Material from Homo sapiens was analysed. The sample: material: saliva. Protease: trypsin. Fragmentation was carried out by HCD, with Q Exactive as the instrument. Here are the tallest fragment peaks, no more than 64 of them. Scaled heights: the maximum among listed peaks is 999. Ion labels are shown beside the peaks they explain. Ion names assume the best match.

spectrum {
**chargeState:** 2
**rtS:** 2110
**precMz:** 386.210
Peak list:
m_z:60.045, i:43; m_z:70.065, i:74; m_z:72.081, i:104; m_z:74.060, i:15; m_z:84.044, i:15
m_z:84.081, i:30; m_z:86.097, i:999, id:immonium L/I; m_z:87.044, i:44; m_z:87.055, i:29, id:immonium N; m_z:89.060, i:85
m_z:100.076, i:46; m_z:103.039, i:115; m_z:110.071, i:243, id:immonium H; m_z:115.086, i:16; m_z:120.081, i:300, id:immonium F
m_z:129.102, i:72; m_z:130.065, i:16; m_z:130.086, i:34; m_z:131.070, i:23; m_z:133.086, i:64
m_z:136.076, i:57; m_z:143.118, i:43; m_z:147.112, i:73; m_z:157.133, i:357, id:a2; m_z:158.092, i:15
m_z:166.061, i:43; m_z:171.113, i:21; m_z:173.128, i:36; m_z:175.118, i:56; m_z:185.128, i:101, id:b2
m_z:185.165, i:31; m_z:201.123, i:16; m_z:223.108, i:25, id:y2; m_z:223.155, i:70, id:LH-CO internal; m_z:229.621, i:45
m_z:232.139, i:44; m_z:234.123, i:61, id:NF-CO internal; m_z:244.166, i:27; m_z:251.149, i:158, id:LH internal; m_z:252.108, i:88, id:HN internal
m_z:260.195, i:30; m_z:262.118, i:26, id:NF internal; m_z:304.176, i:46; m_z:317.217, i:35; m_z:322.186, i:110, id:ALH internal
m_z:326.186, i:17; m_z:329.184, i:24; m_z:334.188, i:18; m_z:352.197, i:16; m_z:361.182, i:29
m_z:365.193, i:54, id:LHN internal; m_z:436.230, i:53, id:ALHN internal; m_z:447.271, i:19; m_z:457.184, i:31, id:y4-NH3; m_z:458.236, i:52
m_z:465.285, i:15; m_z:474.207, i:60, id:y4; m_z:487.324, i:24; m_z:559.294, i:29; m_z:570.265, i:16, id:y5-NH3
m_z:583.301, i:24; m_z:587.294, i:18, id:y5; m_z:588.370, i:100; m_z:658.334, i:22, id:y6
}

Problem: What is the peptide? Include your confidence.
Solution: LALHNFG 0.98

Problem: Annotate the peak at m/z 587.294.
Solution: m/z: 587.294 | Ion: y5 | Description: the last 5 residues (LHNFG), charge 1+

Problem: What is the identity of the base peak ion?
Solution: What appears at m/z 86.097 is immonium L/I, namely the immonium ion of leucine or isoleucine.

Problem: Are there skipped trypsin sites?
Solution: None present.